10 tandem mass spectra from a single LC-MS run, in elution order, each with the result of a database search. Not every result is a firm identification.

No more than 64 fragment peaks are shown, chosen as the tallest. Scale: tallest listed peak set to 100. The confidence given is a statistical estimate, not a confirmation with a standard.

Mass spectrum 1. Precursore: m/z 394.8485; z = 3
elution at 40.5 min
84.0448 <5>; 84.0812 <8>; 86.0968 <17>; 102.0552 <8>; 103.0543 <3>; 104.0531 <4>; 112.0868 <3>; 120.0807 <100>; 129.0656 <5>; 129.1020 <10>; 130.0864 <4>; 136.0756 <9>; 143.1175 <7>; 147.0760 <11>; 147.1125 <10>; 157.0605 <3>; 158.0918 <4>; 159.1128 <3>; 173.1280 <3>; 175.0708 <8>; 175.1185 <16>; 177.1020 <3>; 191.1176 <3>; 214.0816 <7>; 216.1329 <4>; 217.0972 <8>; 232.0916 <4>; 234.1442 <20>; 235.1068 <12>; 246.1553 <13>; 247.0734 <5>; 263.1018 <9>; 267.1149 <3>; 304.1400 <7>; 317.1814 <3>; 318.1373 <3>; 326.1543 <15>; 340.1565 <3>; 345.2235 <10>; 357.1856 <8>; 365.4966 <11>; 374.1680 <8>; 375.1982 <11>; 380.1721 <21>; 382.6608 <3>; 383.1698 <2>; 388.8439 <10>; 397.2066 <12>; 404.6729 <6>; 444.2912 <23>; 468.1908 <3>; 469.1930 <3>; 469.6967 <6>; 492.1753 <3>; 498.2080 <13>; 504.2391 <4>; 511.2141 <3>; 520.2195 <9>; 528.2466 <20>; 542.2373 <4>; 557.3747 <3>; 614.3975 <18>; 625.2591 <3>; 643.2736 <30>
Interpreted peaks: 84.0448 [E-H2O immonium]; 86.0968 [L/I immonium]; 102.0552 [E immonium]; 112.0868 [R-NH3 immonium]; 158.0918 [y1-NH3]; 173.1280 [a2]; 175.1185 [y1]; 246.1553 [y2]; 357.1856 [y3-H2O]; 375.1982 [y3]; 388.8439 [parent-H2O+++]; 504.2391 [y4]; 542.2373 [y9++]
Leading candidate: VTLTPEEEAR with a calcium ion in place of two protons (+37.947 Da); the site is not settled
Probability: 0.40

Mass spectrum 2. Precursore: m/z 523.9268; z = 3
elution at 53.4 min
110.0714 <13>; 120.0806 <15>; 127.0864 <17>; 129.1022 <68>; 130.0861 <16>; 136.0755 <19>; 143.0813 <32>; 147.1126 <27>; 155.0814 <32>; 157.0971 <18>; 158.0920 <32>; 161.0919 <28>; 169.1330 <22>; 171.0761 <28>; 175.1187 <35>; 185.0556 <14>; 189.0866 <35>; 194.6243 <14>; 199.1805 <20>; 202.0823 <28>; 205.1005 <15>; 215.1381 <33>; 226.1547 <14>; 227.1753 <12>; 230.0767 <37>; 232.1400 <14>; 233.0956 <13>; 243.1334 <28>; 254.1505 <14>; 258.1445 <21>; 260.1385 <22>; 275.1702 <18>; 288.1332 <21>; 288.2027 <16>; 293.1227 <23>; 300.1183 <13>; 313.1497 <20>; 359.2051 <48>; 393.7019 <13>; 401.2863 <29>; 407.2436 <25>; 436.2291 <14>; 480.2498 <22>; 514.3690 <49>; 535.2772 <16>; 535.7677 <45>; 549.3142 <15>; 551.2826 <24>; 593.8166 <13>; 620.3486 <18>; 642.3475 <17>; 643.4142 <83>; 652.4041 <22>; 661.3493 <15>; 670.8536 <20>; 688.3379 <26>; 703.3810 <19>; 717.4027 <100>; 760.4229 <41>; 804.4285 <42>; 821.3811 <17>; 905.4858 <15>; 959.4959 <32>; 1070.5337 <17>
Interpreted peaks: 110.0714 [H immonium]; 120.0806 [F immonium]; 129.1022 [y1-H2O]; 130.0861 [y1-NH3]; 147.1126 [y1]; 202.0823 [a2]; 230.0767 [b2]; 254.1505 [int GPV]; 258.1445 [y2-NH3]; 275.1702 [y2]; 480.2498 [y8++]; 535.2772 [y9-H2O++]; 535.7677 [y9-NH3++]; 551.2826 [y4]; 593.8166 [y10++]; 642.3475 [y11++]; 670.8536 [y12++]; 688.3379 [y5]; 959.4959 [y8]; 1070.5337 [y9-NH3]
Leading candidate: (cam)-GDGPVQGTIHFEQK
Probability: 0.60
Other possibilities: GD(cam)GPVQGTIHFEQK 0.10
The doubt is over which residue is modified.

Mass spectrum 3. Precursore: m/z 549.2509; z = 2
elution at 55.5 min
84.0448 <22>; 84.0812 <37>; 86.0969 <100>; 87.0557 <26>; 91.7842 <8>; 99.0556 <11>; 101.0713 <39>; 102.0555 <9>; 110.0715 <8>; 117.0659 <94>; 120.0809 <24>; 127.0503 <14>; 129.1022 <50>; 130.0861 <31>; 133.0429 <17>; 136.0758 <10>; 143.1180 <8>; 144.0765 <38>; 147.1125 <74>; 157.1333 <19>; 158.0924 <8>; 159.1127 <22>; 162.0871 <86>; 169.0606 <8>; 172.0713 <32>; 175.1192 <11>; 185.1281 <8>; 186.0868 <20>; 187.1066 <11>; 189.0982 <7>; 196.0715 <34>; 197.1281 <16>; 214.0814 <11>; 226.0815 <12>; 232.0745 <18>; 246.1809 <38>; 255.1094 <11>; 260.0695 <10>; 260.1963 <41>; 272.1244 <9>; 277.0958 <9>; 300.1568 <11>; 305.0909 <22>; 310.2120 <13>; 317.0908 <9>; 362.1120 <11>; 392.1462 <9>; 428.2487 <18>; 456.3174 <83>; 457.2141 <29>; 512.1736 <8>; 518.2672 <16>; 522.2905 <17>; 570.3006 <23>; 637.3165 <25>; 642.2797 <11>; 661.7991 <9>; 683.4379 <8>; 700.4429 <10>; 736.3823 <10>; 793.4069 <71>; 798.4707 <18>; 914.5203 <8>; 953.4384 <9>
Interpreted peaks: 84.0448 [E-H2O immonium]; 84.0812 [K-NH3 immonium]; 102.0555 [E immonium]; 117.0659 [a1]; 120.0809 [F immonium]; 129.1022 [y1-H2O]; 130.0861 [y1-NH3]; 133.0429 [C(cam) immonium]; 147.1125 [y1]; 246.1809 [y2]; 272.1244 [int GVD]; 277.0958 [a2]; 305.0909 [b2]; 362.1120 [b3]; 392.1462 [int DFE]; 522.2905 [y4]; 637.3165 [y5]; 736.3823 [y6]; 793.4069 [y7]; 953.4384 [y8]
Leading candidate: (cam)-SC(cam)GVDFEVK
Probability: 0.85

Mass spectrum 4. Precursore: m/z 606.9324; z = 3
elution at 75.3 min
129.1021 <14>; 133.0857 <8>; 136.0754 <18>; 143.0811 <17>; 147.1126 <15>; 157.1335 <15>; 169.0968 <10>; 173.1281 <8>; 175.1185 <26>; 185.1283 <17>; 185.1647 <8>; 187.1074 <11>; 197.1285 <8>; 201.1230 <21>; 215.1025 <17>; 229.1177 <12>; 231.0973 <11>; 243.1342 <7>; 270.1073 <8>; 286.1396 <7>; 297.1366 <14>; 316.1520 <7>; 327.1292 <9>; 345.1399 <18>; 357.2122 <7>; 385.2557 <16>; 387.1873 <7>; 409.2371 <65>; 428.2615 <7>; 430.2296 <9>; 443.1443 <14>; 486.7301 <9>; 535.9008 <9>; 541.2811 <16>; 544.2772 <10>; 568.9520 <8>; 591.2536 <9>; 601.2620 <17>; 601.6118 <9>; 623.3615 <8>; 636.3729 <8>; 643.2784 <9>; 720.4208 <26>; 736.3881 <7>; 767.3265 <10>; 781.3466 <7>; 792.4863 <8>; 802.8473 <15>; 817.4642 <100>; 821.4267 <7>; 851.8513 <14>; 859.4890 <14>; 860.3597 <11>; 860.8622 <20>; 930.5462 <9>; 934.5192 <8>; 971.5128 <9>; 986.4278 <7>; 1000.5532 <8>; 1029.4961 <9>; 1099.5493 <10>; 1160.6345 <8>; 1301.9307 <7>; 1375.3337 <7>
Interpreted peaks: 136.0754 [Y immonium]; 175.1185 [y1]; 187.1074 [a2]; 215.1025 [b2]; 286.1396 [b3]; 387.1873 [b4]; 601.2620 [parent-NH3+++]; 767.3265 [y13++]; 802.8473 [y14++]; 821.4267 [y7]; 851.8513 [y15-NH3++]; 860.3597 [y15++]; 860.8622 [y15++ 13C]
Leading candidate: VDATEESDLAQQYGVR plus a calcium ion in place of two protons (+37.947 Da), site not determined
Probability: 0.40

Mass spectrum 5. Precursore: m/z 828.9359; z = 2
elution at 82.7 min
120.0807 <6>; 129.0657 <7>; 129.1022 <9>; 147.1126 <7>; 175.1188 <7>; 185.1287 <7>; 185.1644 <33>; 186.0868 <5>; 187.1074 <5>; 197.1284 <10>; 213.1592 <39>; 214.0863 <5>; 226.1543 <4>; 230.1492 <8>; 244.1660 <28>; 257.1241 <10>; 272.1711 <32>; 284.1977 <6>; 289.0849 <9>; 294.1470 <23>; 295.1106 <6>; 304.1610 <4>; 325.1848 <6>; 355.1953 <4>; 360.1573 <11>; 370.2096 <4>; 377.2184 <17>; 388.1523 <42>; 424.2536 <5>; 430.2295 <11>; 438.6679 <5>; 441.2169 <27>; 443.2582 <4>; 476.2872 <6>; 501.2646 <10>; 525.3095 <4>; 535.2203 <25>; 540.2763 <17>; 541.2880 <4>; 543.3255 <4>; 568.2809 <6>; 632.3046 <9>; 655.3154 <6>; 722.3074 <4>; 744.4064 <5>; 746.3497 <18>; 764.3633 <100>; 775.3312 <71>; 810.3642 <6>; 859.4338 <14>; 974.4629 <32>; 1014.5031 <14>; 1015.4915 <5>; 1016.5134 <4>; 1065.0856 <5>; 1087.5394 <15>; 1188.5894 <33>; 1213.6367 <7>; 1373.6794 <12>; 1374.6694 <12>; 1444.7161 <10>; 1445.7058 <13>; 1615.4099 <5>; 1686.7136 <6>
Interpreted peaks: 129.1022 [y1-H2O]; 147.1126 [y1]; 185.1644 [a2]; 213.1592 [b2]; 226.1543 [y2-H2O]; 244.1660 [y2]; 257.1241 [int AGQ]; 284.1977 [b3]; 355.1953 [y3-H2O]; 370.2096 [int LAGQ]; 430.2295 [y4]; 501.2646 [y5]; 632.3046 [y6]; 746.3497 [y7]; 859.4338 [y8]; 974.4629 [y9]; 1087.5394 [y10]; 1188.5894 [y11]; 1373.6794 [y13]; 1444.7161 [y14]
Leading candidate: VLAGQTLDINMAGEPK
Probability: 0.99

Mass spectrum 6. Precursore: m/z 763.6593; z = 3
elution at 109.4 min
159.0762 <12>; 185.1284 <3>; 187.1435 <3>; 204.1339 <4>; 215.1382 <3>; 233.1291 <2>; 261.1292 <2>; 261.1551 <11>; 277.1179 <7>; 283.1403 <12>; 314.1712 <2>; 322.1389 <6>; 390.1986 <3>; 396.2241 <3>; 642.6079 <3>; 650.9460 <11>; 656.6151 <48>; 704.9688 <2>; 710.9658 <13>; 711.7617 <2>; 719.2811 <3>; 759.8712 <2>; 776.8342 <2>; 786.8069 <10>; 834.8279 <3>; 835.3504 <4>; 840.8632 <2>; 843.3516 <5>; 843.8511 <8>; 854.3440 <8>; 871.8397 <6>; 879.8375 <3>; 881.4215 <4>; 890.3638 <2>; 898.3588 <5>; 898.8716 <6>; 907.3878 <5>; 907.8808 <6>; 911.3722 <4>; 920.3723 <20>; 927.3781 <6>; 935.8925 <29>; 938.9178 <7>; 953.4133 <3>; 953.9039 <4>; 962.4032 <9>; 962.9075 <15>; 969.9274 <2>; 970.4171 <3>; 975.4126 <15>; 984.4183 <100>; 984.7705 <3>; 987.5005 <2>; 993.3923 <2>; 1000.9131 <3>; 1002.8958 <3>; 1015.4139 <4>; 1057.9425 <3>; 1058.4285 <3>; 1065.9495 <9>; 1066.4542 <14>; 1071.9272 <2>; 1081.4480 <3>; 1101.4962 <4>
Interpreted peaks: nothing assigned
Leading candidate: no confident match

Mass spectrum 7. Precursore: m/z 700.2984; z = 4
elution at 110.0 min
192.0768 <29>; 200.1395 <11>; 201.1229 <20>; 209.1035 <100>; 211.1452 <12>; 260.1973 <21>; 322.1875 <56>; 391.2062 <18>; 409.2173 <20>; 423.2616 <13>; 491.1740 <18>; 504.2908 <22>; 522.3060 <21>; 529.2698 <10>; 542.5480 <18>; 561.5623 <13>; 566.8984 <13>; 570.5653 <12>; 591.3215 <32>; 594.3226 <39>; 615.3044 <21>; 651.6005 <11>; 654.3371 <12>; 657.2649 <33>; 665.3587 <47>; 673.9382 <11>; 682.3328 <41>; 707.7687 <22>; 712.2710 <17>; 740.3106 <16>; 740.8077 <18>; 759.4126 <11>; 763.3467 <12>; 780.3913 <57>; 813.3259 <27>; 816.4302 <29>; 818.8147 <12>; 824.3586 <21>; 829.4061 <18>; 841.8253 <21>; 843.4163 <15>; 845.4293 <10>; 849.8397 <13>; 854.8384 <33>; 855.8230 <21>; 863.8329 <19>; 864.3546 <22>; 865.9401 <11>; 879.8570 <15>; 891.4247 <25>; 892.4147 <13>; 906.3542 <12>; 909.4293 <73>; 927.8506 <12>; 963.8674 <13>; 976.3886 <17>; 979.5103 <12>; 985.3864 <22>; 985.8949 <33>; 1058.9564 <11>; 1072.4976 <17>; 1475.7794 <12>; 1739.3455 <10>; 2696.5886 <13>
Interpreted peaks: 201.1229 [int LS]; 209.1035 [b2]; 260.1973 [y2]; 322.1875 [b3]; 391.2062 [b4-H2O]; 409.2173 [b4]; 423.2616 [y3]; 504.2908 [b5-H2O]; 522.3060 [b5]; 594.3226 [y5]; 654.3371 [a6]; 665.3587 [y6]; 682.3328 [b6]; 707.7687 [b12++]; 780.3913 [y7]; 813.3259 [b14++]; 829.4061 [b7]; 854.8384 [b15-H2O++]; 863.8329 [b15++]; 891.4247 [y8-H2O]; 892.4147 [y8-NH3]; 909.4293 [y8]; 927.8506 [y16-H2O++]; 976.3886 [y17-H2O++]; 985.3864 [y17++]; 985.8949 [y17++ 13C]; 1072.4976 [y9]
Leading candidate: AHLSIC(cam)FPDYDGPNTYEDAGNYIK + a calcium ion in place of two protons (+37.947 Da) (site open)
Probability: 0.90

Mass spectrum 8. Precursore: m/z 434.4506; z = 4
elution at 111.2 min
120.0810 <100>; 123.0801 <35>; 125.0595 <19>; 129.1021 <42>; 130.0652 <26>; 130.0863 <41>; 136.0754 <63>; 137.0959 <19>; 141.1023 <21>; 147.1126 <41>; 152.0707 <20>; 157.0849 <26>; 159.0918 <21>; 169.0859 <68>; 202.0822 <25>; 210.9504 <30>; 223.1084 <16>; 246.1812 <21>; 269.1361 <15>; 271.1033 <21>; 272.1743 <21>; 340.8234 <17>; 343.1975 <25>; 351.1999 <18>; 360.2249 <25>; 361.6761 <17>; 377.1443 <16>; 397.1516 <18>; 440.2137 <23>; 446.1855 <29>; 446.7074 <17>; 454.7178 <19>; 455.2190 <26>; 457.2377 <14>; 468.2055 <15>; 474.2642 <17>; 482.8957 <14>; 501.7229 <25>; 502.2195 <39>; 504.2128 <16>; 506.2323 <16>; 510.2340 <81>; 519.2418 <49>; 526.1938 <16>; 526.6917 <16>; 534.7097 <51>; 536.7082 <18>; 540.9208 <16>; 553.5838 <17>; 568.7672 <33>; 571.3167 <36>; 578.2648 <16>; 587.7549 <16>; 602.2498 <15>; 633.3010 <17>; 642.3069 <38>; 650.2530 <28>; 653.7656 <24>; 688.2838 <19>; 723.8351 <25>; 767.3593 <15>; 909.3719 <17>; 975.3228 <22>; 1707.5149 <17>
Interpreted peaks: nothing assigned
Leading candidate: unassigned

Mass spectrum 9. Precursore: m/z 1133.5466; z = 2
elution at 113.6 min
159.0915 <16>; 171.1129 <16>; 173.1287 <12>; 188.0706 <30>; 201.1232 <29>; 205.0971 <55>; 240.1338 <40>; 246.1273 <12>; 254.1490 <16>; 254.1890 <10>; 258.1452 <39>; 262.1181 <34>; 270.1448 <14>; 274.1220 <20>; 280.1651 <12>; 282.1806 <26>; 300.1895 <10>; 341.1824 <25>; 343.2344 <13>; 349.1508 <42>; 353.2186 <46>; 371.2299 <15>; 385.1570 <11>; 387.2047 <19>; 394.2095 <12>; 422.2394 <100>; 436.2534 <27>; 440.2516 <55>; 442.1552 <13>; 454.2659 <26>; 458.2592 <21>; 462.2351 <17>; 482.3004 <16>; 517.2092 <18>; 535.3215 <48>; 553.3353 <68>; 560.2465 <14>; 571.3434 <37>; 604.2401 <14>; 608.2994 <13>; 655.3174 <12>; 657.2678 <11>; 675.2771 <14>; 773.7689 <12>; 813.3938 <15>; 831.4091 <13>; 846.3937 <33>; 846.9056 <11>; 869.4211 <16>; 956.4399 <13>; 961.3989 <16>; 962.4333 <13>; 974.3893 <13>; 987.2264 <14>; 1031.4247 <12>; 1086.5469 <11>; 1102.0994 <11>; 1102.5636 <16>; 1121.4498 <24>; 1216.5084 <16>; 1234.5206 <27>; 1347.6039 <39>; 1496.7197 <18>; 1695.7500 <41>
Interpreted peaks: 159.0915 [W immonium]; 171.1129 [b2]; 205.0971 [y1]; 240.1338 [b3-H2O]; 258.1452 [b3]; 262.1181 [y2]; 343.2344 [a4]; 349.1508 [y3]; 353.2186 [b4-H2O]; 371.2299 [b4]; 387.2047 [int C(cam)LI]; 440.2516 [b5-H2O]; 458.2592 [b5]; 462.2351 [y4]; 517.2092 [int PTSC(cam)A]; 553.3353 [b6-H2O]; 571.3434 [b6]; 604.2401 [int PTSC(cam)AS]; 1695.7500 [y16]
Leading candidate: VASISLPTSC(cam)ASAGTQC(cam)LISGW
Probability: 0.90

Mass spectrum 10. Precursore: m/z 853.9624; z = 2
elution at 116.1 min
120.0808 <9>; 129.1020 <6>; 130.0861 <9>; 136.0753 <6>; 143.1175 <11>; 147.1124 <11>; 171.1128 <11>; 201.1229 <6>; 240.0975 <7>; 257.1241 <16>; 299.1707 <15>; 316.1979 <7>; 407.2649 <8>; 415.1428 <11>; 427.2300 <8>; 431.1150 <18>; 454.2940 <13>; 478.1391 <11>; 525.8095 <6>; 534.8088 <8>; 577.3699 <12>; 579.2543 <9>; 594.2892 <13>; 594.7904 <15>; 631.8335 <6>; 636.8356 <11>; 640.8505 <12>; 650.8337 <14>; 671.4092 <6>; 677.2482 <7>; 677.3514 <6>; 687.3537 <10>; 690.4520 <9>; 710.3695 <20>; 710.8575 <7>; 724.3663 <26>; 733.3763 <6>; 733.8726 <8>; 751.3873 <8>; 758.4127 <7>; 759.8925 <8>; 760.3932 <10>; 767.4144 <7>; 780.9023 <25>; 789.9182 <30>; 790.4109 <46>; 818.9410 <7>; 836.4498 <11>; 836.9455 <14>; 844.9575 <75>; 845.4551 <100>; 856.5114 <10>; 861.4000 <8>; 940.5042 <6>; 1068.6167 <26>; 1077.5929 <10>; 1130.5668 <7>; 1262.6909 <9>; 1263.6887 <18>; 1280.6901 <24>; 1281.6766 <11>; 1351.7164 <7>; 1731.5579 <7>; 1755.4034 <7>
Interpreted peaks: 120.0808 [F immonium]; 129.1020 [y1-H2O]; 130.0861 [y1-NH3]; 143.1175 [a2]; 147.1124 [y1]; 171.1128 [b2]; 257.1241 [int QQ]; 299.1707 [b3]; 407.2649 [y3]; 427.2300 [b4]; 577.3699 [y5]; 640.8505 [y12++]; 677.2482 [b6]; 690.4520 [y6]; 760.3932 [y14-NH3++]; 844.9575 [parent-H2O++]; 845.4551 [parent-NH3++]; 1262.6909 [y12-H2O]; 1280.6901 [y12]
Leading candidate: AVQQPDGLAVLGIFLK with a calcium ion in place of two protons (+37.947 Da); the site is not settled
Probability: 0.90

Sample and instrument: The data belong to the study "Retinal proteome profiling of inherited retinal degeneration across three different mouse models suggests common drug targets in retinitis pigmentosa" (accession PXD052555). The biological material was derived from Mus musculus. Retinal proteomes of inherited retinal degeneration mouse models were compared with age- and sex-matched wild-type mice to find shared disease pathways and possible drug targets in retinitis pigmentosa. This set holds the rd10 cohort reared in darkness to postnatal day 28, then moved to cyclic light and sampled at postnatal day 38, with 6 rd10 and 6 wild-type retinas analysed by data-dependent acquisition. Frozen retinas ground in liquid nitrogen, lysed in SDC buffer, reduced with TCEP, alkylated with chloroacetamide, digested with Lys-C and trypsin, desalted on C18; label-free DDA LC-MS/MS on Q Exactive, MaxQuant/MaxLFQ quantification. The sample: material: retina; genotype: wild type; health: healthy; time: postnatal day 38; setting: dark rearing to postnatal day 28, then cyclic light rearing for 9 days; sex: female. The proteins were cleaved with trypsin. Precursors were fragmented using HCD; instrument: Q Exactive.